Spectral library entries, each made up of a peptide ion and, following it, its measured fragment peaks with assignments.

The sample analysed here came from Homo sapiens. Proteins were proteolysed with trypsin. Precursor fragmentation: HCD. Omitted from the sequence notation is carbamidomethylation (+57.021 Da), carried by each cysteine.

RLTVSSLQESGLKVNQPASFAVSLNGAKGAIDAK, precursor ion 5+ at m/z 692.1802
238.1181[11] int(PAS-H2O)
242.1862[8] int(LK)
243.1079[8] int(NQ)
256.1281[12] int(PAS)
258.1081[8] int(QE)
260.1062[12]
304.6787[9]
306.1440[29] int(ASF)
333.1776[13] y3
370.2251[8] b7-H2O^2+
371.2367[9] b3
379.2299[8] b7^2+
470.3081[10] b4
474.2316[9] int(PASFA)
507.7825[8] b9^2+
539.3300[9] b5-H2O
555.2886[8]
557.3416[18] b5
572.8196[30] y12^2+
574.3174[26] y6
614.3572[8]
616.3771[21] a6
622.3530[30] y13^2+
626.3615[48] b6-H2O
640.3783[9]
644.3719[100] b6
657.8718[26] y14^2+
702.4193[13] y7
727.4055[21]
729.4659[32] a7
731.4044[16] y15^2+
740.9335[9] b14-H2O^2+
741.4232[9] b14-NH3^2+
749.9323[15] b14^2+
757.4546[75] b7
774.9222[41] y16^2+
798.4352[9] b15-NH3^2+
806.9503[22] b15^2+
810.4396[11] y17^2+
815.4638[15]
830.4728[26] y9
839.4317[13]
840.4482[9]
851.9433[13]
853.9541[10]
856.4550[14]
858.9656[23] y18^2+
862.4719[20] b16-NH3^2+
870.9809[40] b16^2+
885.5173[32] b8
908.4775[23]
927.4912[20] y10-NH3
944.5140[42] y10
988.4949[16]
1014.5562[17] b9
1026.5481[9]
1057.5995[17] y11
1097.5957[10]
1101.5819[8] b10
1144.6305[50] y12
1158.6115[9] b11
1243.6985[26] y13
1271.6899[27] b12
1314.7419[10] y14
Probability: 99%

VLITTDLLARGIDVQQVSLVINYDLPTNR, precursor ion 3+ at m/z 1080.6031
120.0806[12]
175.1187[17] y1
185.1640[16] a2
201.1229[21] int(SL)
213.1589[32] b2
228.1319[9] int(VQ)
251.1198[14]
257.1228[15] int(QQ)
279.1163[9]
286.1384[15] int(GID)
288.2015[23]
326.2417[11] b3
356.1911[10] int(VQQ)
470.2356[10] y4-NH3
471.2143[10]
472.3230[13]
487.2606[100] y4
534.2516[9]
570.2884[6]
600.3440[62] y5
625.3287[11]
704.3829[10]
715.3737[21] y6
730.4059[10]
740.3959[6]
848.5000[13]
849.0075[16]
858.4608[10]
861.4488[12]
868.9952[15] b16^2+
869.4908[19] b16^2+ iso1
878.4387[20] y7
879.4308[6]
918.5201[6] b17^2+
919.0334[10]
971.5433[12]
992.4722[49] y8
1072.0983[10]
1072.5831[13] y19^2+
1096.6757[20] b10
1097.6644[12]
1101.1089[12]
1105.5610[71] y9
1150.6433[11] y20^2+
1204.6293[39] y10
1207.6715[10]
1249.6537[32]
1250.6963[36]
1251.2186[33]
1266.7789[26] b12
1267.7649[17]
1300.2367[11]
1317.7063[16] y11
1381.8097[16] b13
1382.8032[16] b13 iso1
1404.7533[32] y12
1405.7181[18]
1413.7527[20]
1414.7463[38]
1415.7310[12]
1480.8695[28] b14
1490.7688[11]
1608.9152[13] b15
1609.9170[14] b15 iso1
Probability: 99%